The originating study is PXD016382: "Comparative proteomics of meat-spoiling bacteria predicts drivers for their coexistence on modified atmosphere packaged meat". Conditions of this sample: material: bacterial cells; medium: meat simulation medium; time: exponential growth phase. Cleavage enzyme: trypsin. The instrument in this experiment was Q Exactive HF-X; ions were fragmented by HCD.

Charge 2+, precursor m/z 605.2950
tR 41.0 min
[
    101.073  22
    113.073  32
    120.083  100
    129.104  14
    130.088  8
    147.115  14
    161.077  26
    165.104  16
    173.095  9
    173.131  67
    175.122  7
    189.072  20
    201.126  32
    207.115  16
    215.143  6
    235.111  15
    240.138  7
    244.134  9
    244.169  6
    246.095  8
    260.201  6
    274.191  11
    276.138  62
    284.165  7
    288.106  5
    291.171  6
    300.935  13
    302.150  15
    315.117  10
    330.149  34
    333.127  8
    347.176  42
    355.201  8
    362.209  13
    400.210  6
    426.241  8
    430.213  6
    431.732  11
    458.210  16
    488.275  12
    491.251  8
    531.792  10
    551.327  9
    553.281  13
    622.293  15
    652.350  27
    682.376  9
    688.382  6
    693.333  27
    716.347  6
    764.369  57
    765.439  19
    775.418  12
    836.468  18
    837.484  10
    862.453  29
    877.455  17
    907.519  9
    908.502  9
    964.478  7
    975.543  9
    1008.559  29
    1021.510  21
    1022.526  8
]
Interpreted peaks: y1+ (147.12), y3+ (291.17), y4+ (362.21), y5+ (491.25), y6+ (622.29), y7+ (693.33), y7++ (347.18), y8+ (764.37), y9+ (877.46), y10+ (964.48), y11+ (1021.51), b2+ (189.07), b3+ (246.10), b4+ (333.13), y1-H2O+ (129.10), y1-NH3+ (130.09), b4-H2O+ (315.12), a2+ (161.08)
Peptide call: GMGSIAAMEAGSK - 99%
PTMs: none
Precursor mass error: +18.6 ppm
Bonds covered: 10 of 12
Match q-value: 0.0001
Precursor neutral mass: 1208.575 Da
Order not shown by the fragments: G1-M2, G11-S12
Likely interfering peptide: TVTAAIVTYNR (2+), giving y1+ (175.12), b2+ (201.13), y4+ (553.28), y5+ (652.35), y6+ (765.44), y7+ (836.47), y9+ (1008.56)